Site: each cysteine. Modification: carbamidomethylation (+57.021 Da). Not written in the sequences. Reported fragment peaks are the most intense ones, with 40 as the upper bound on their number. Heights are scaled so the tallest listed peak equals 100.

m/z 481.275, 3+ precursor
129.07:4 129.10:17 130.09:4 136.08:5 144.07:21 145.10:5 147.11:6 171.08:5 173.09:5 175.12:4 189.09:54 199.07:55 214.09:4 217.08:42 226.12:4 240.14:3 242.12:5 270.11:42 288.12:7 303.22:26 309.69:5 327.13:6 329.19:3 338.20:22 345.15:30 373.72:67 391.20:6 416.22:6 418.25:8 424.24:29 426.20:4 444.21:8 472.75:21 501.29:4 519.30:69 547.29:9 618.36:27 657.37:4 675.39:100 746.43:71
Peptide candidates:
1) EKPQIVEDDKLK, probability 0.30
2) IDDKLTTGFFRK picked at isotope +1, probability 0.20
3) QYITTTAKFRGR, probability 0.10
Annotation (top candidate): 130.09 y1-17; 147.11 y1; 240.14 b2-18

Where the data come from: The sample: material: bacterial cells; medium: meat simulation medium; time: exponential growth phase. The proteins had been digested by trypsin. Instrument and fragmentation method: Q Exactive HF-X, HCD.